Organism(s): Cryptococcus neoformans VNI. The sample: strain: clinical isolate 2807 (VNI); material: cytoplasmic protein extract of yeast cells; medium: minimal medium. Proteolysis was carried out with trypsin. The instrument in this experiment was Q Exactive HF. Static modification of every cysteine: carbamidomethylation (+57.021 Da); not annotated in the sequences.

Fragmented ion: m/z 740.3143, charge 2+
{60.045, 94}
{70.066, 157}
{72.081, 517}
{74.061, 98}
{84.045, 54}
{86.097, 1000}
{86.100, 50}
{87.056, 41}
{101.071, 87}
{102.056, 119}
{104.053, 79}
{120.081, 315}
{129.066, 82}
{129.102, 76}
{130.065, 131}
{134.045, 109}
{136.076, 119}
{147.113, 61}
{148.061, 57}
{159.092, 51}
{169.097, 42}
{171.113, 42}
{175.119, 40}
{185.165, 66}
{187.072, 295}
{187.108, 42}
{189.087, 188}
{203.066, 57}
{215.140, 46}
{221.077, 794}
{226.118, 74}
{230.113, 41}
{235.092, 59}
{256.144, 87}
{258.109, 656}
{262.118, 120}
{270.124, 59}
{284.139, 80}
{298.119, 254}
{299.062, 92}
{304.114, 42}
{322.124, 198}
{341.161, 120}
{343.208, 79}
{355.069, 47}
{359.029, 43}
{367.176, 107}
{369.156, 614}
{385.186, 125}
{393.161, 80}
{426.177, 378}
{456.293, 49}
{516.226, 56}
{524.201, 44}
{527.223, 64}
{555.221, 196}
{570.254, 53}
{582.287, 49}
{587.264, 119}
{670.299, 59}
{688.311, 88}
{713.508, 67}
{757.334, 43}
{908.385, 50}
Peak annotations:
60.045	Imm-S
70.066	Imm-P
74.061	Imm-T
84.045	Imm-E-18
101.071	a1
102.056	Imm-E
104.053	Imm-M
134.045	y1
159.092	Imm-W
203.066	y2-18
221.077	y2
258.109	int. AGE
298.119	b2-17
304.114	y3-18
322.124	y3
367.176	int. PWT-18
369.156	b3-17
385.186	int. PWT
393.161	y4
426.177	b4-17
516.226	int. PWTM
524.201	y5
555.221	b5-17
587.264	int. PWTMA
688.311	int. PWTMAT
908.385	y8
Peptide call: QWAGEPWTMATSD - very strong, 99%
Chemical formula: C65H90N16O22S; Calculated mass: 1478.6136 Da; Explained intensity: 51%; Cleavages seen: 6 of 12; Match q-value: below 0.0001; From protein: Cytochrome c peroxidase, mitochondrial (CCP1, Q6URB0); Position in protein: 365-377; Protein's organism: Cryptococcus neoformans; Precursor neutral mass: 1478.614 Da